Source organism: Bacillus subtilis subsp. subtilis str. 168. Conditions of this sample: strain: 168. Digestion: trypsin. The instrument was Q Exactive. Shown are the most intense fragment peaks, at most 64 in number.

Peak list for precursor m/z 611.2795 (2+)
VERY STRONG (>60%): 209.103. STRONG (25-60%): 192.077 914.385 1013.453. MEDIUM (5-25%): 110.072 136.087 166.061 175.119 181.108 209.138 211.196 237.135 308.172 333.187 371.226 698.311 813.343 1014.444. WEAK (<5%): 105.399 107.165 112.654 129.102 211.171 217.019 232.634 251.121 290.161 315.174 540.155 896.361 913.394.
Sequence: AHVTDYSN(deam)ASR
ID confidence: confident
Close rivals: nothing close
Chemical formula: C50H76N16O20; Theoretical neutral mass: 1220.5422 Da; Precursor mass error: +1.9 ppm; Matched intensity: 74%; Bond coverage: 6 of 10; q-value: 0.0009; Protein: Glycerol kinase (glpK, P18157); Organism: Bacillus subtilis
Labelled peaks: b2 at 209.103 | y8 at 914.385 | y9 at 1013.453 | b3 at 308.172 | a2 at 181.108 | y3 at 333.187 | H immonium at 110.072 | y6 at 698.311 | y1 at 175.119 | y7 at 813.343 | HV-CO internal at 209.138 | HV internal at 237.135 | b3-H2O at 290.161